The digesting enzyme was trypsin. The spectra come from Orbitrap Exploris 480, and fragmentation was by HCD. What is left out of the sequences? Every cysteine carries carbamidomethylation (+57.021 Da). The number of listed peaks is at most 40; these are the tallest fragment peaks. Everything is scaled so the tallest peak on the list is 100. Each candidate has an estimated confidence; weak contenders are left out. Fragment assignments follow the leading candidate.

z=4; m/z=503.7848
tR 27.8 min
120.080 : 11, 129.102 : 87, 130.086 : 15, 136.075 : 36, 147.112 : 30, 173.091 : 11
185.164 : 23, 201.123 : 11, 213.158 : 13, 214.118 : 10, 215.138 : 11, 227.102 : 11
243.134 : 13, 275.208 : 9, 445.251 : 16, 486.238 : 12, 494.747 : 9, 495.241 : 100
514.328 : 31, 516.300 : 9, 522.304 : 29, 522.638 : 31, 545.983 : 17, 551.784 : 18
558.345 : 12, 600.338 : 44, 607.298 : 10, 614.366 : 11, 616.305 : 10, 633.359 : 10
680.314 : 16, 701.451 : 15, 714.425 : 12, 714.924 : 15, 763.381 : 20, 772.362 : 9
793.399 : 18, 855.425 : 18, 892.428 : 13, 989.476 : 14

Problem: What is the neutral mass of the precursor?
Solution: 2011.110 Da [(m/z − 1.00728) × 4].

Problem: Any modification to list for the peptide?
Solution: Nope.

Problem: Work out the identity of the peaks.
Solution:
y(1)-H2O 129.10
y(16) 3+ 600.34
imm Y 136.08
y(9) 2+ 514.33
y(14) 3+ isotope 522.64
y(1) 147.11
y(14) 3+ 522.30
y(15) 3+ 545.98
y(1)-NH3 130.09
y(6) 701.45
y(13) 2+ isotope 714.92
y(13) 2+ 714.43
y(11) 2+ 614.37
y(17) 3+ 633.36
b(3) 214.12
y(2) 275.21

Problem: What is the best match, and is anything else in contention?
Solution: GGVYAHSIAEPTKLEALKK (confidence 0.99)

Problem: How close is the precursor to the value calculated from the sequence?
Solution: Error -0.1 ppm vs. calculated m/z 503.7848.

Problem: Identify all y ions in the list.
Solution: y1, y2, y6, y9, y11, y13, y14, y15, y16 and y17.